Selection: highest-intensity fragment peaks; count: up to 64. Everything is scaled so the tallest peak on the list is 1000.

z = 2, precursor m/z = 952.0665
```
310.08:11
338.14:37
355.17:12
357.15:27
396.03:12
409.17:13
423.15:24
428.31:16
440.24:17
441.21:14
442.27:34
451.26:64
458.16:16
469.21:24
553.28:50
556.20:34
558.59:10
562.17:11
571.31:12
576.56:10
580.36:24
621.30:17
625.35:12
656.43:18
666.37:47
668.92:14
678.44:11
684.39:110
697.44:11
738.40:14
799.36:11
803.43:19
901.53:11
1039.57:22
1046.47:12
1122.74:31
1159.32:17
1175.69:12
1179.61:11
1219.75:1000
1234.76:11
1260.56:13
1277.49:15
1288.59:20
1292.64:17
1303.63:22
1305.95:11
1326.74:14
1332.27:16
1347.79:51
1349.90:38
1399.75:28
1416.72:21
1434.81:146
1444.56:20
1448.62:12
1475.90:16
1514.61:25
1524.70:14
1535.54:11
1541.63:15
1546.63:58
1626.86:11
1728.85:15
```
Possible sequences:
- EILLSQPPLLELEAPIK (0.90)
Modifications: none; Intensity explained: 66%; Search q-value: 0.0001; Source protein: Serine/threonine-protein phosphatase (CGC20_13730, A0A3S7X190); Residues: 38-54; Measured neutral mass: 1902.118 Da; Order taken from the database: E1-L4, P8-A14, P15-K17
Fragment assignments:
y11 1219.75
y13 1434.81
b6 684.39
b4-18 451.26
b14 1546.63
y12 1347.79
b6-18 666.37
b3-18 338.14
b5 556.20
y10 1122.74
y3 357.15
b4 469.21
y13-18 1416.72

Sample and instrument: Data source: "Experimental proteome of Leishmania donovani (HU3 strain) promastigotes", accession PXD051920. In terms of species, the sample is from Leishmania donovani. Conditions of this sample: strain: HU3; material: promastigote cells; time: mid-logarithmic growth phase; medium: RPMI with 10% fetal bovine serum and hemin. Enzyme used for proteolysis: trypsin. What were the spectra measured on? LTQ Orbitrap Velos. Expect fragment mass errors of up to 0.5 m/z.